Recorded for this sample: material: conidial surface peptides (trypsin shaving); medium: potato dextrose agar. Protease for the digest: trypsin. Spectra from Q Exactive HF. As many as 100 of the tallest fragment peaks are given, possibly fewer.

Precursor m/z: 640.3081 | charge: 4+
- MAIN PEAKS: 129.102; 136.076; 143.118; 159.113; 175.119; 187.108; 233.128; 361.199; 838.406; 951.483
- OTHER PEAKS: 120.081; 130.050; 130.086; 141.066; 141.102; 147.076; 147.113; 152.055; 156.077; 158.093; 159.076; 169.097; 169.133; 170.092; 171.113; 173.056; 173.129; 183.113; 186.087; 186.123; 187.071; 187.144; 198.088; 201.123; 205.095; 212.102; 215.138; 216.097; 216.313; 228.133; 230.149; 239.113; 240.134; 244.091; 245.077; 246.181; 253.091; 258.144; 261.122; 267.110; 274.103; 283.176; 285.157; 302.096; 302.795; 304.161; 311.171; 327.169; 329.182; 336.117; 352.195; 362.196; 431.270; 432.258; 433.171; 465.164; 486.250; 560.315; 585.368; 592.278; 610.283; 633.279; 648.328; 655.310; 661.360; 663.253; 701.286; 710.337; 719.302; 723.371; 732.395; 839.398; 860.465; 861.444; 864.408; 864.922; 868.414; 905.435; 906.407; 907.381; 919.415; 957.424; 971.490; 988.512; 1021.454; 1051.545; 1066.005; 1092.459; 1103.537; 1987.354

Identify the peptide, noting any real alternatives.
GIPYGDEVTKEEHDQQATQKER [almost certain]

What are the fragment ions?
136.076 [imm(Y)]; 143.118 [a2]; 158.093 [y1-NH3]; 171.113 [b2]; 175.119 [y1]; 302.096 [internal-GDE]; 304.161 [y2]; 336.117 [internal-YGD]; 432.258 [y3]; 433.171 [internal-PYGD]; 486.250 [y8-NH3^2+]; 560.315 [y4]; 633.279 [b17^3+]; 661.360 [y5]; 732.395 [y6]; 860.465 [y7]; 864.408 [y14^2+]; 905.435 [y15-NH3^2+]; 971.490 [y8-NH3]; 988.512 [y8]; 1103.537 [y9]

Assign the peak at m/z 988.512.
At m/z 988.512: y8, corresponding to the last 8 residues (QQATQKER), charge 1+.

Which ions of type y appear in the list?
y1, y2, y3, y4, y5, y6, y7, y8, y9 and y14.

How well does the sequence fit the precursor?
theoretical_mz=640.3084; error=-0.5 ppm.